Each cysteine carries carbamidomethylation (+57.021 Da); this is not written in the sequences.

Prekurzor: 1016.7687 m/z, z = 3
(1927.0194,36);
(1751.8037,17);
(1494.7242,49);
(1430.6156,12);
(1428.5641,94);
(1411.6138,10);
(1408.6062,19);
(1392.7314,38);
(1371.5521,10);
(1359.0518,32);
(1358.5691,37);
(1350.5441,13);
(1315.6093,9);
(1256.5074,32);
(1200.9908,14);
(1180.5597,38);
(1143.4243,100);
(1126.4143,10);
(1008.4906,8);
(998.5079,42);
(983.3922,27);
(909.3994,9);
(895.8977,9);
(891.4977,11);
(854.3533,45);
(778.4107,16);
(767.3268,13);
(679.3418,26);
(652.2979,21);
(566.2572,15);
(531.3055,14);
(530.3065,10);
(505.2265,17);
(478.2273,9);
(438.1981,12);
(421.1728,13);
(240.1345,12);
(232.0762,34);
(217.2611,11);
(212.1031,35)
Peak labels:
int(PN): 212.10
int(PNPE): 438.20
y4: 505.23
int(PNPEQ): 566.26
y5: 652.30
int(PNPEQI): 679.34
y6: 767.33
b7: 778.41
y7: 854.35
b8: 891.50
y8: 983.39
y9-NH3: 1126.41
y9: 1143.42
y10: 1256.51
y11: 1371.55
y12: 1428.56
First choice: LVPNPEQIDDNNDGVGDICESDFDQDK 0.90
Calculated monoisotopic mass: 3047.2938 Da | Error: -3.1 ppm | Share of listed intensity explained: 50% | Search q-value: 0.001 | From protein: Thrombospondin-4-B (thbs4b, Q8JGW0) | Protein positions: 674-700 | Precursor neutral mass: 3047.284 Da

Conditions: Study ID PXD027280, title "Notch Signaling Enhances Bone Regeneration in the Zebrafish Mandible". The biological material was derived from Danio rerio. Experimental condition: material: regenerating mandible tissue. Protein digestion was performed with trypsin. Source instrument: Q Exactive HF. Processing: isotope clusters collapsed and converted to charge 1; other peaks left as measured.